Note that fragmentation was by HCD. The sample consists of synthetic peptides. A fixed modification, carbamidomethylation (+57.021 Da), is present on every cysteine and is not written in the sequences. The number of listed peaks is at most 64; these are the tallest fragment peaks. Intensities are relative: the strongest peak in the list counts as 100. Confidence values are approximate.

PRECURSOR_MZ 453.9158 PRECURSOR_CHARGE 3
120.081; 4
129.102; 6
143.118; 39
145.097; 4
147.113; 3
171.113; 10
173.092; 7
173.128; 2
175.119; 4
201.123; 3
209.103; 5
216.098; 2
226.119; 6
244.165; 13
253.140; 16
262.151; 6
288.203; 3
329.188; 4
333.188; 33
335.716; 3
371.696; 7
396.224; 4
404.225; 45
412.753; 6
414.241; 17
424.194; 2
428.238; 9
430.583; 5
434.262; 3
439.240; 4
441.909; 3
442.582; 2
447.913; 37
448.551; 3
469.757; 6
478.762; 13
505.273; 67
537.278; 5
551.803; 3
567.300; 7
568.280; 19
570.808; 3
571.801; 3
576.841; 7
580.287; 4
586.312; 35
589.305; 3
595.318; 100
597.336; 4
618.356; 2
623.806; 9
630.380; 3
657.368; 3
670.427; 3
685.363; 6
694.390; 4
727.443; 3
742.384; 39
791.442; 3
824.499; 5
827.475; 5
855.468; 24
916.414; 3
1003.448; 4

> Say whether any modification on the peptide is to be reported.
No, nothing to report.

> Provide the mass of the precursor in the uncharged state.
1358.726 Da, the result of (m/z minus 1.00728) times 3.

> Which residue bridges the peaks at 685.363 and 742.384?
Taking the difference yields 57.021, in agreement with glycine (G), residue mass 57.021.

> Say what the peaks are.
175.119,y1 +R
262.151,y2 +S
333.188,y3 +A
404.225,y4 +A
505.273,y5 +T
253.140,y5^2
618.356,y6 +L
551.803,y11^2
595.318,y12^2 +S
171.113,b2 +GI
685.363,b7
742.384,b8 +G
371.696,b8^2
855.468,b9 +L
428.238,b9^2
478.762,b10^2 +T
657.368,y7-H2O
329.188,y7-H2O^2
586.312,y12-H2O^2
469.757,b10-H2O^2
143.118,a2
827.475,a9
447.913,parent-H2O^3
145.097,internal-TA-CO
173.092,internal-TA
173.128,internal-IS-CO
201.123,internal-IS

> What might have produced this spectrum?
{"GISRPSSGLTAASR": "almost certain, 99%"}

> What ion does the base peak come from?
Ion: y12^2. m/z: 595.318. Corresponds to the last 12 residues (SRPSSGLTAASR), charge 2+.

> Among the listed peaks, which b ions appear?
b2, b7, b8, b9 and b10.

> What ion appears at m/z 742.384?
m/z 742.384 is assigned as b8, that is, the first 8 residues (GISRPSSG), charge 1+.

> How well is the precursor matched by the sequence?
Theoretical m/z = 453.9162, thus error = -0.8 ppm.